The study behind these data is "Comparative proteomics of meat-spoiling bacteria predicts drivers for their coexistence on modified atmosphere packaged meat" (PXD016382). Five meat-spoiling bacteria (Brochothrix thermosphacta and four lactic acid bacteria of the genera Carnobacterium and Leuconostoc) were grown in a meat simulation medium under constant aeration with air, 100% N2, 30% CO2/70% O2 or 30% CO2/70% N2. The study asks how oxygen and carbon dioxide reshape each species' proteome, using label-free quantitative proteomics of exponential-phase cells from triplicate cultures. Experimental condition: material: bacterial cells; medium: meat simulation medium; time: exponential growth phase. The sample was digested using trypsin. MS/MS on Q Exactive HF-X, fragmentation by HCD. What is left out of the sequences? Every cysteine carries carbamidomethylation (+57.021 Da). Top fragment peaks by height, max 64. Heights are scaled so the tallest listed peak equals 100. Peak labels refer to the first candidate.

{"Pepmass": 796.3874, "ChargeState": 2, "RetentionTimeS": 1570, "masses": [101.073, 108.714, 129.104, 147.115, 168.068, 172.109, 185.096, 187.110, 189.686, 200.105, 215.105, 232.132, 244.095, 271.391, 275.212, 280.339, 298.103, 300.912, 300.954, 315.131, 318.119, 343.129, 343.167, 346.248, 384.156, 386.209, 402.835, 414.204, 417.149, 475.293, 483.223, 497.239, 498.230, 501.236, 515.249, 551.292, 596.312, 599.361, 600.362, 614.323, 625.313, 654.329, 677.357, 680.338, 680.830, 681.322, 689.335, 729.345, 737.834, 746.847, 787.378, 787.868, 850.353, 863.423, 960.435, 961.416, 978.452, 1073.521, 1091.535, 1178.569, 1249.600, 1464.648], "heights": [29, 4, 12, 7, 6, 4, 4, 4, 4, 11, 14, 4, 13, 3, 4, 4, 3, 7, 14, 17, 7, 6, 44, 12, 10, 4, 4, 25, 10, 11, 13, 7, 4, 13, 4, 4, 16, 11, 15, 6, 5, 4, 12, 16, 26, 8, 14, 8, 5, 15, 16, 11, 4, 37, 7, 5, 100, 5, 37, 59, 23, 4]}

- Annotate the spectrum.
  y1 = 147.115; y2 = 275.212; y3 = 346.248; y4 = 475.293; y6 = 677.357; y8 = 863.423; y9 = 978.452; y10 = 1091.535; y11 = 1178.569; y12 = 1249.600; y12++ = 625.313; y13++ = 689.335; y14++ = 746.847; b2 = 215.105; b3 = 343.167; b4 = 414.204; b5 = 501.236; b6 = 614.323; b7 = 729.345; y1-H2O = 129.104; y9-H2O = 960.435; y9-NH3 = 961.416; y10-H2O = 1073.521; y13-H2O++ = 680.338; y13-NH3++ = 680.830; b5-H2O = 483.223; b6-H2O = 596.312; a2 = 187.110; a4 = 386.209; precursor-H2O++ = 787.378; precursor-NH3++ = 787.868; int. QA-CO = 172.109; int. QA = 200.105; int. DQ = 244.095; int. DQA = 315.131; immonium Q = 101.073

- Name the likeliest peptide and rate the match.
  VDQASLN[+0.9840]GESDEAKK - very high

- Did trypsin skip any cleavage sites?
  Count: 1. Location: after K14.